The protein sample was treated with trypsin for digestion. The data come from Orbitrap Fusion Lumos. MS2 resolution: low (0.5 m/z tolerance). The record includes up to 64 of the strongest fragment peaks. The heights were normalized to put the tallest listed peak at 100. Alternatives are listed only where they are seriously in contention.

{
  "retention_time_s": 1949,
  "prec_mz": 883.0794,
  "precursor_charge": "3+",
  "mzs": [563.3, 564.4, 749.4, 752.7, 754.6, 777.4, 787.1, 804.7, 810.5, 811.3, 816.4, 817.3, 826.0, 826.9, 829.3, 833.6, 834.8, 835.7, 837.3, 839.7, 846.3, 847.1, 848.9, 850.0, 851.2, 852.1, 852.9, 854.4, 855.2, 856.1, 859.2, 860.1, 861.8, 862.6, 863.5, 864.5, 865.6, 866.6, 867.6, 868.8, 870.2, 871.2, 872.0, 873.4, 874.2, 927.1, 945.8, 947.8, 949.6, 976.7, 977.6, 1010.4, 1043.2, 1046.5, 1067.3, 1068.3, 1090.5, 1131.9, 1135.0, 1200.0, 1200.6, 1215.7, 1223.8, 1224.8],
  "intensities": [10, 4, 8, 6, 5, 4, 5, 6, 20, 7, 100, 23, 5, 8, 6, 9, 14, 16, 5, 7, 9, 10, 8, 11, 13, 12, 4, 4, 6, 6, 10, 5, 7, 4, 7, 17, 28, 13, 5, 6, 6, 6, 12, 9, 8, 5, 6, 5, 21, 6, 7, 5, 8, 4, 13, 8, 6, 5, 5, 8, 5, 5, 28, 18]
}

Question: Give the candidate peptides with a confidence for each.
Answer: SNPSENEEKEAQSQLVKADEMQR
ID confidence: near certain, 99%

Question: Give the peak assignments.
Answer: y21 3+ = 816.4, y21 2+ = 1223.8, y18 2+ = 1067.3, y15-H2O 2+ = 872.0, y4 = 563.3, y6 = 749.4, b19 2+ = 1043.2, y4 13C = 564.4

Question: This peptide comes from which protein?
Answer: DnaJ homolog subfamily C member 3 (Dnajc3, Q9R0T3), residues 134 to 156.

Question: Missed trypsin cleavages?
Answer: Yes, 2: after K9 and K17.